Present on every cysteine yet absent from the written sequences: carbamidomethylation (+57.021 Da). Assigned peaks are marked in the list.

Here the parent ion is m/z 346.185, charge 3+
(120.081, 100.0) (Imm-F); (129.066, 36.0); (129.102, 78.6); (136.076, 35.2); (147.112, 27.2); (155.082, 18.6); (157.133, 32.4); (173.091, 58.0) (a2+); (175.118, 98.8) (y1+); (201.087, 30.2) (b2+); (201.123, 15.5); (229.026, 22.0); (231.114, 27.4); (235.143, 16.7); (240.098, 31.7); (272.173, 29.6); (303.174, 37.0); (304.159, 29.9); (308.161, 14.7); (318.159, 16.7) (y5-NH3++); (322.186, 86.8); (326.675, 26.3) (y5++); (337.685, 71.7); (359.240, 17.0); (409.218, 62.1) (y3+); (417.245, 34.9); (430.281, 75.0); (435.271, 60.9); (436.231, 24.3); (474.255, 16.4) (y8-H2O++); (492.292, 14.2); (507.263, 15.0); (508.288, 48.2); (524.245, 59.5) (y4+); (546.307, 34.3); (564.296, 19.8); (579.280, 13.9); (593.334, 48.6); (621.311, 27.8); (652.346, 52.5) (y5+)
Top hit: AEALKDFSR (confident, 99%)
Mods: none
Formula: C45H73N13O15
Intensity explained: 33%
Cleavages seen: 5 of 8
Protein match: Rap1 GTPase-activating protein 1 (RAP1GAP, P47736)
Position in protein: 559-567
Neutral mass: 1035.533 Da
Order not fixed by the main ion series: A1-E2, A3-L4, F7-S8

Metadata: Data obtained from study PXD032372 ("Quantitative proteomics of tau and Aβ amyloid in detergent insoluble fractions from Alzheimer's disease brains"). The sample is from Homo sapiens. The sample: material: frontal cortex; clinical group: Alzheimer's disease. The peptides result from digestion with trypsin. Note that the data were acquired on Orbitrap Eclipse with HCD fragmentation.